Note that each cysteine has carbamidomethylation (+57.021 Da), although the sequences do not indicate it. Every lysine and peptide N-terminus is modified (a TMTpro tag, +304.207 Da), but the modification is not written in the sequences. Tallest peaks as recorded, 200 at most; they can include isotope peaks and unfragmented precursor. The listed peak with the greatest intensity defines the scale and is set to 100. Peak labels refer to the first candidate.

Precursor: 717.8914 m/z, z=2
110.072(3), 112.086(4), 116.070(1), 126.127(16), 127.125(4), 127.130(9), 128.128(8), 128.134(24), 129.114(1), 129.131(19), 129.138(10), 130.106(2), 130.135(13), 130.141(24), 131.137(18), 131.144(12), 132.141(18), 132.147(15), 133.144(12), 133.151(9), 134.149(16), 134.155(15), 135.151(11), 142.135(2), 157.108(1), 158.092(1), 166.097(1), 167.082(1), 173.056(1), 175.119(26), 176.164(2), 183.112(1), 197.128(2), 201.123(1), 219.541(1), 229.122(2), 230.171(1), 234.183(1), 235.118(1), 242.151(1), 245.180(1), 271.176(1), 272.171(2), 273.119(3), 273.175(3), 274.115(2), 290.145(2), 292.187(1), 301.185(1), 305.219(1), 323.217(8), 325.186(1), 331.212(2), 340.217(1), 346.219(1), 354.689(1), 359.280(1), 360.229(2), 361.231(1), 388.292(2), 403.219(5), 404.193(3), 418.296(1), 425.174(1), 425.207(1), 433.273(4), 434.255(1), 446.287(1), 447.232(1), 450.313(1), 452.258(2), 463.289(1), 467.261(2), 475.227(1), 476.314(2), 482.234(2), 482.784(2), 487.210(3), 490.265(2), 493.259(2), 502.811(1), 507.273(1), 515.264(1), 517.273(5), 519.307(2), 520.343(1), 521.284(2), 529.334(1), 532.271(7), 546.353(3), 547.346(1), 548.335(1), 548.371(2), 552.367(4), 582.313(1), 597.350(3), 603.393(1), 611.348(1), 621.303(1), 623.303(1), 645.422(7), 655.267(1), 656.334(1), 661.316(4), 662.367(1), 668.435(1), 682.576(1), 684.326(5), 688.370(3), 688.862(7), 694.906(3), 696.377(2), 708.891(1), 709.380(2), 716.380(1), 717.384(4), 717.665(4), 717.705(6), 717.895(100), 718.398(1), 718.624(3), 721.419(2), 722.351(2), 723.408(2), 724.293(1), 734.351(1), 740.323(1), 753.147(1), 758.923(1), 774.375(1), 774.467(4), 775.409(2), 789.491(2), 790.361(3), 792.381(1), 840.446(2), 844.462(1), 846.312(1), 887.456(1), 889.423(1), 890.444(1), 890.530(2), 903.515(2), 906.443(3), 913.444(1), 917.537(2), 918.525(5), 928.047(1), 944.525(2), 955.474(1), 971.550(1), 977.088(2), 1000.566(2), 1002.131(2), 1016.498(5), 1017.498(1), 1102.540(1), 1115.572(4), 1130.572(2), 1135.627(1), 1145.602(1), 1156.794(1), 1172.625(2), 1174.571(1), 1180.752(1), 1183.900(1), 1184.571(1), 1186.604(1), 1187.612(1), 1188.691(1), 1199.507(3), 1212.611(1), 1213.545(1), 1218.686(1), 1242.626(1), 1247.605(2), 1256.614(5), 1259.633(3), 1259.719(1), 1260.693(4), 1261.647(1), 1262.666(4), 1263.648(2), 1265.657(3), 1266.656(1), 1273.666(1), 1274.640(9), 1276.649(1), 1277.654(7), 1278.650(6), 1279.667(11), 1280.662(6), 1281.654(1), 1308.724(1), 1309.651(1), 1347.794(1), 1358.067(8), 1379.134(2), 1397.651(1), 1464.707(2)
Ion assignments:
  175.12 y1+
  290.15 y2+
  532.27 y4+
  661.32 y5+
  790.36 y6+
  889.42 y7+
  433.27 b1+
  546.35 b2+
  645.42 b3+
  774.47 b4+
  903.52 b5+
  157.11 y1-H2O+
  158.09 y1-NH3+
  273.12 y2-NH3+
  529.33 b2-NH3+
  708.89 precursor-H2O++
  709.38 precursor-NH3++
  717.90 precursor++
  112.09 imm R-NH3
  129.11 imm R
  126.13 reporter ion
  127.13 reporter ion
  127.13 reporter ion
  128.13 reporter ion
  128.13 reporter ion
  129.13 reporter ion
  129.14 reporter ion
  130.14 reporter ion
  130.14 reporter ion
  131.14 reporter ion
  131.14 reporter ion
  132.14 reporter ion
  132.15 reporter ion
  133.14 reporter ion
  133.15 reporter ion
  134.15 reporter ion
  134.16 reporter ion
  135.15 reporter ion
  718.40 precursor++ isotope
Candidate sequences:
1. QLVEEELDR - 0.99
Mods: only the fixed ones | Molecular formula: C55[13C]7H104N14[15N]2O22 | Precursor mass error: -0.3 ppm | Share of listed intensity explained: 57% | Measured neutral mass: 1433.768 Da | Peptide ends: one end was not made by the enzyme

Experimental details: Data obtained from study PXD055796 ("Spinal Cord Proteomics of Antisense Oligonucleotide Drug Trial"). Taxonomy: Homo sapiens. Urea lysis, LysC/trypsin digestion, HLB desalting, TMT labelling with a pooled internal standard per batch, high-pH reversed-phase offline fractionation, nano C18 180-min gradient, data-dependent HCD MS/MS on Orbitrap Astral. Sample details: run type: fraction series; material: spinal cord tissue; extract: high-pH reversed-phase peptide fraction; fraction: 23. Proteins were cut into peptides with trypsin. Spectra from Orbitrap Astral, fragmentation method HCD.